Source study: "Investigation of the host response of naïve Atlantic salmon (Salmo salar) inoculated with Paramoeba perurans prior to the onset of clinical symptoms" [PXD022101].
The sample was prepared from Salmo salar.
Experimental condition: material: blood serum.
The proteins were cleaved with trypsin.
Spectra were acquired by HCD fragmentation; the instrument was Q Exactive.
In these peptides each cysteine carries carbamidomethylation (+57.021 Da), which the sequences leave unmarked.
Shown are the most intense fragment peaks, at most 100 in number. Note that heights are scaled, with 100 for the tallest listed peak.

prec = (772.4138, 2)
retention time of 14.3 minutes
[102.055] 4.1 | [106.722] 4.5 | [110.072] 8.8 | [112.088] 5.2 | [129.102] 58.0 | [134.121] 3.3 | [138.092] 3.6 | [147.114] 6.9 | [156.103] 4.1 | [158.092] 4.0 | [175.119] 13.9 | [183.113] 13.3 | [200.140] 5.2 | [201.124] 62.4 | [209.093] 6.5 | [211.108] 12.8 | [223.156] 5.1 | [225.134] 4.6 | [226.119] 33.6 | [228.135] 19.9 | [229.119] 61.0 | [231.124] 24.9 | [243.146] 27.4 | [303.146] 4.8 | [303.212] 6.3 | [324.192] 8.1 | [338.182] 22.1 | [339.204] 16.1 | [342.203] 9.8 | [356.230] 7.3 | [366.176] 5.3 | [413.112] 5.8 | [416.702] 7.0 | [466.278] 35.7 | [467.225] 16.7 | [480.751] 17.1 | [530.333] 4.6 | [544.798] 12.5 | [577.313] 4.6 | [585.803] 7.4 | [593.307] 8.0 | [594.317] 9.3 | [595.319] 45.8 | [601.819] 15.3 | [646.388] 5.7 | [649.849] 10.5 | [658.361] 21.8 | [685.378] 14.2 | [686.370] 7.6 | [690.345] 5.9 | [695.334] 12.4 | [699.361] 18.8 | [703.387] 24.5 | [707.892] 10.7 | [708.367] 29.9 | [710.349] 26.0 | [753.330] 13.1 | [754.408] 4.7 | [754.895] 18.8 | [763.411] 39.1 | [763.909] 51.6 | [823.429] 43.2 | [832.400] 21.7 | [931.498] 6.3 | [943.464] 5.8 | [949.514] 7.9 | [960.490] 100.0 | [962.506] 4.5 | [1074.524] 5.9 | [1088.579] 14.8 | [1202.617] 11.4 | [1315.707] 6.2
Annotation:
960.490 → y7
201.124 → a2
229.119 → b2
129.102 → y1-H2O
763.909 → precursor-NH3++
595.319 → y4
823.429 → y6
763.411 → precursor-H2O++
466.278 → y3
243.146 → int NK
710.349 → y5
703.387 → b6-H2O
658.361 → y10++
228.135 → int LN
699.361 → b11++
480.751 → y7++
601.819 → y9++
1088.579 → y8
211.108 → b2-H2O
544.798 → y8++
1202.617 → y9
707.892 → y11++
649.849 → y10-NH3++
342.203 → b3
110.072 → immonium H
324.192 → b3-H2O
593.307 → y9-NH3++
949.514 → b8
356.230 → int LNK
147.114 → y1
303.212 → y2
931.498 → b8-H2O
1315.707 → y10
690.345 → b11-H2O++
943.464 → y7-NH3
366.176 → int HID
200.140 → int LN-CO
112.088 → immonium R-NH3
577.313 → y4-H2O
102.055 → a1
Peptide matches:
1. EVLNKHIDEYRK (prob. 99%)
Modifications: none | Calculated mass: 1542.8154 Da | Matched intensity: 71% | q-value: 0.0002 | Precursor neutral mass: 1542.813 Da